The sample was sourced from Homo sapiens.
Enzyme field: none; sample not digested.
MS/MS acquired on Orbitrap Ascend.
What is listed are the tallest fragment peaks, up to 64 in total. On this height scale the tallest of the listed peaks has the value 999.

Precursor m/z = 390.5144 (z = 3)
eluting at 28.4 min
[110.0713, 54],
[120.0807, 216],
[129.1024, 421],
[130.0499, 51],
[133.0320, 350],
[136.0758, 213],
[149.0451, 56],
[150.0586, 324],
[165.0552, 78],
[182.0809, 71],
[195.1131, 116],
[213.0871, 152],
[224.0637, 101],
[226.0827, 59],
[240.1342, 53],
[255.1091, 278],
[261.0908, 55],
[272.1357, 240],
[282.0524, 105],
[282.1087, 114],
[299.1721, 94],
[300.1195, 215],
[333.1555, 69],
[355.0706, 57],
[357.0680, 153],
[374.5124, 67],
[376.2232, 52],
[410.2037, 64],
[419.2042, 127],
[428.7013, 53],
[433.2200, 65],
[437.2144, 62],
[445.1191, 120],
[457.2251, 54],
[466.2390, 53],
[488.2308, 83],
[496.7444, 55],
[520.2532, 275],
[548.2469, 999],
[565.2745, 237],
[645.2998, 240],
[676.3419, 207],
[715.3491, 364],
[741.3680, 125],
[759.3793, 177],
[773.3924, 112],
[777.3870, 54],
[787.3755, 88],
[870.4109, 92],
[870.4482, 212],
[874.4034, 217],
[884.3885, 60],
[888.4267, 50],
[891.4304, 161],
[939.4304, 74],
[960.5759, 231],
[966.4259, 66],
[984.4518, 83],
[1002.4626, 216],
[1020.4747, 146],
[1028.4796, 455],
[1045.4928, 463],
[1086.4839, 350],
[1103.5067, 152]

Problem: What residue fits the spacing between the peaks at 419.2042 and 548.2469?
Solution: The residue matching the gap of 129.0427 is glutamate (E), residue mass 129.0426.

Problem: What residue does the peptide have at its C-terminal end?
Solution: Methionine (M).

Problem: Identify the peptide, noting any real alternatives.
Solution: DRFEKTNEM (prob. 99%)

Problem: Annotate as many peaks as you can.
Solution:
* 150.06 = y1+
* 272.14 = b2+
* 419.20 = b3+
* 548.25 = b4+
* 676.34 = b5+
* 777.39 = b6+
* 891.43 = b7+
* 1020.47 = b8+
* 261.09 = y2-H2O+
* 255.11 = b2-NH3+
* 759.38 = b6-H2O+
* 874.40 = b7-NH3+
* 437.21 = b7-H2O++
* 1002.46 = b8-H2O+
* 520.25 = a4+
* 433.22 = internal RFE
* 120.08 = immonium F

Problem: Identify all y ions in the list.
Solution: y1.

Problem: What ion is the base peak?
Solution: m/z 548.2469: b4+, the first 4 residues (DRFE), charge 1+.

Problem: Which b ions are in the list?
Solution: b2, b3, b4, b5, b6, b7 and b8.

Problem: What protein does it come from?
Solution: KxDL motif-containing protein 1 (KXD1, Q9BQD3), residues 36 to 44.